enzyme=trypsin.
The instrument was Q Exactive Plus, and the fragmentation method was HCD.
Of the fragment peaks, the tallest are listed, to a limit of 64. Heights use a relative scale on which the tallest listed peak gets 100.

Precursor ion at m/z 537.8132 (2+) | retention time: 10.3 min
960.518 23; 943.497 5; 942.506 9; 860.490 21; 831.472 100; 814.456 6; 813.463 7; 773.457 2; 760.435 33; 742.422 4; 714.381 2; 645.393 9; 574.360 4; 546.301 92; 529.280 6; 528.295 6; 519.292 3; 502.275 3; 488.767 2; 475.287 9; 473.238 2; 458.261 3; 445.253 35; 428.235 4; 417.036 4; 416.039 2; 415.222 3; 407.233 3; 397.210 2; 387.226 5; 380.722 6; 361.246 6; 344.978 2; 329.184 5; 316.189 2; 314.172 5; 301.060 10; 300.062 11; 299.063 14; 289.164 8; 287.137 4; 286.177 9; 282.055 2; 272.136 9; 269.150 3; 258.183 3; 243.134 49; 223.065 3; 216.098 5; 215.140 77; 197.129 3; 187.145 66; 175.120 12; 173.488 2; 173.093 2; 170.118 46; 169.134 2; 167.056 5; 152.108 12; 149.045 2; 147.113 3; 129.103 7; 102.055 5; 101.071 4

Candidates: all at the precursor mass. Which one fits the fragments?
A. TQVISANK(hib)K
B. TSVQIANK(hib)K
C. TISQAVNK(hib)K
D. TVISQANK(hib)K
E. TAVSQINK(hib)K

Option C: TISQAVNK(hib)K.

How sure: probable
Assigned peaks:
- y1, 147.113
- y2, 361.246
- y3, 475.287
- y4, 574.360
- y5, 645.393
- y6, 773.457
- y6++, 387.226
- y7, 860.490
- b2, 215.140
- b7, 714.381
- y1-H2O, 129.103
- y3-NH3, 458.261
- b2-H2O, 197.129
- a2, 187.145
- internal SQA, 287.137
- internal ISQ, 329.184
- Imm-Q, 101.071